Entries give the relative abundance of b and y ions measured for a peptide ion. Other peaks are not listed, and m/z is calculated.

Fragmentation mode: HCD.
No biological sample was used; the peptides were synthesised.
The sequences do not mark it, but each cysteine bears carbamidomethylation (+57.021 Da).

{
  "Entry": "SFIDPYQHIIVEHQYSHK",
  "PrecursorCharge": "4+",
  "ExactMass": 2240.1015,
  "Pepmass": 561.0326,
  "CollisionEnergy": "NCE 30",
  "peak_mz": [147.113, 235.108, 284.172, 348.192, 371.204, 400.196, 514.251, 534.267, 561.286, 570.793, 593.637, 627.336, 631.980, 662.326, 669.674, 695.865, 759.894, 799.385, 841.426, 889.952, 928.427, 947.466, 1027.496, 1140.580],
  "rel": [76, 421, 23, 22, 27, 27, 21, 71, 310, 62, 1000, 69, 361, 57, 72, 171, 99, 66, 122, 356, 33, 67, 62, 97],
  "assignment": ["y1", "b2", "y2", "b3", "y3", "y6(2+)", "y8(2+)", "y4", "y13(3+)", "y9(2+)", "y14(3+)", "y10(2+)", "y15(3+)", "y5", "y16(3+)", "y11(2+)", "y12(2+)", "y6", "y13(2+)", "y14(2+)", "y7", "y15(2+)", "y8", "y9"]
}

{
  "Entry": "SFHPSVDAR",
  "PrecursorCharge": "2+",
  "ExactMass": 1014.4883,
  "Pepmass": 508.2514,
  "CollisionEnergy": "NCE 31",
  "peak_mz": [175.119, 246.156, 322.672, 372.167, 391.201, 547.283, 644.336, 770.347, 781.395],
  "rel": [66, 489, 61, 304, 174, 63, 1000, 53, 69],
  "assignment": ["y1", "y2", "y6(2+)", "b3", "y7(2+)", "y5", "y6", "b7", "y7"]
}

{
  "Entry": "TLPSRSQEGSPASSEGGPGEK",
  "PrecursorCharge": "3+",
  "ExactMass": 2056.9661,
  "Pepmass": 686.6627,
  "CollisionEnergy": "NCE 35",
  "peak_mz": [147.113, 215.139, 424.193, 430.230, 487.251, 508.238, 544.273, 673.315, 760.347, 786.368, 830.382, 847.379, 873.898, 891.916, 899.458, 918.416, 922.424, 956.480, 1015.469, 1043.512, 1159.523],
  "rel": [27, 174, 13, 118, 66, 265, 183, 72, 241, 18, 142, 400, 58, 32, 18, 146, 1000, 21, 291, 122, 31],
  "assignment": ["y1", "b2", "y9(2+)", "y4", "y5", "y11(2+)", "y6", "y7", "y8", "b16(2+)", "y17(2+)", "y9", "y18(2+)", "b19(2+)", "b8", "y10", "y19(2+)", "b9", "y11", "b10", "y13"]
}

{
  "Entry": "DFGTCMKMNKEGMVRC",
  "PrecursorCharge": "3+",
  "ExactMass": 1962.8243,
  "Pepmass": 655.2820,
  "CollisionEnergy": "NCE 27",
  "peak_mz": [179.048, 263.103, 320.124, 335.150, 421.172, 434.218, 440.212, 497.234, 562.754, 565.258, 622.280, 626.802, 671.783, 692.322, 751.323, 772.337, 822.861, 851.372, 879.418, 924.906, 993.460, 1085.421],
  "rel": [866, 581, 236, 141, 166, 101, 127, 113, 99, 144, 839, 151, 133, 211, 556, 338, 203, 1000, 91, 77, 69, 66],
  "assignment": ["y1", "b2", "b3", "y2", "b4", "y3", "y7(2+)", "y8(2+)", "y9(2+)", "y4", "y5", "y10(2+)", "b11(2+)", "y11(2+)", "y6", "y12(2+)", "y13(2+)", "y14(2+)", "y7", "y15(2+)", "y8", "b9"]
}

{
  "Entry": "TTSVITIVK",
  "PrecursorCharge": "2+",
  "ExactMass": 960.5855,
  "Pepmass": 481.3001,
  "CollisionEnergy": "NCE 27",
  "peak_mz": [147.113, 203.103, 246.181, 287.202, 290.135, 336.736, 359.265, 380.252, 389.203, 430.776, 460.313, 502.287, 573.397, 672.465, 759.497, 860.545],
  "rel": [45, 340, 41, 5, 14, 4, 27, 10, 13, 27, 104, 5, 239, 154, 1000, 83],
  "assignment": ["y1", "b2", "y2", "y5(2+)", "b3", "y6(2+)", "y3", "y7(2+)", "b4", "y8(2+)", "y4", "b5", "y5", "y6", "y7", "y8"]
}

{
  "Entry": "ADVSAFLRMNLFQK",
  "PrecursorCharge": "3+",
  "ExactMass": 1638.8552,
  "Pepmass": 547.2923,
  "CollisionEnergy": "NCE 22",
  "peak_mz": [147.113, 187.071, 268.166, 275.171, 286.140, 373.172, 422.240, 430.735, 444.209, 468.758, 525.300, 591.277, 598.834, 609.819, 634.353, 649.367, 677.869, 683.353, 704.361, 727.403, 780.407, 784.916],
  "rel": [7, 183, 2, 5, 86, 32, 7, 5, 13, 17, 42, 3, 158, 2, 313, 4, 1000, 3, 2, 619, 6, 159],
  "assignment": ["y1", "b2", "y4(2+)", "y2", "b3", "b4", "y3", "b8(2+)", "b5", "y7(2+)", "y8(2+)", "b6", "y9(2+)", "b11(2+)", "y10(2+)", "y5", "y11(2+)", "b12(2+)", "b7", "y12(2+)", "y6", "y13(2+)"]
}

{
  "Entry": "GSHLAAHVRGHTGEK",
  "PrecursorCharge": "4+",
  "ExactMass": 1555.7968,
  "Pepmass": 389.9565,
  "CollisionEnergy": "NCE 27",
  "peak_mz": [145.061, 147.113, 217.616, 282.120, 333.177, 337.672, 340.849, 364.528, 375.200, 388.207, 395.204, 408.883, 425.902, 427.890, 434.225, 442.241, 466.241, 470.904, 471.588, 493.768, 500.599, 510.770, 537.278, 546.289, 562.297, 581.807, 628.305, 638.349],
  "rel": [193, 495, 96, 459, 308, 95, 498, 271, 79, 295, 76, 86, 571, 203, 365, 673, 243, 289, 1000, 59, 62, 486, 237, 517, 62, 681, 58, 230],
  "assignment": ["b2", "y1", "y4(2+)", "b3", "y3", "b7(2+)", "y9(3+)", "y10(3+)", "b11(3+)", "y11(3+)", "b4", "b12(3+)", "y12(3+)", "b13(3+)", "y4", "y8(2+)", "b5", "b14(3+)", "y13(3+)", "b10(2+)", "y14(3+)", "y9(2+)", "b6", "y10(2+)", "b11(2+)", "y11(2+)", "y6", "y12(2+)"]
}

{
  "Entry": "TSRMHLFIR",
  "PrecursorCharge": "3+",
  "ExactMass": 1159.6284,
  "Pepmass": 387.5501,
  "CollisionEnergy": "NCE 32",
  "peak_mz": [173.098, 175.119, 189.087, 218.139, 238.618, 274.681, 288.203, 307.147, 343.211, 345.188, 363.689, 408.731, 435.271, 437.224, 476.229, 486.782, 530.298, 548.355, 613.287, 685.414, 726.372, 816.455, 873.440],
  "rel": [18, 447, 17, 5, 7, 16, 260, 189, 50, 240, 54, 23, 1000, 11, 99, 43, 311, 502, 436, 70, 19, 35, 5],
  "assignment": ["b3(2+)", "y1", "b2", "y3(2+)", "b4(2+)", "y4(2+)", "y2", "b5(2+)", "y5(2+)", "b3", "b6(2+)", "y6(2+)", "y3", "b7(2+)", "b4", "y7(2+)", "y8(2+)", "y4", "b5", "y5", "b6", "y6", "b7"]
}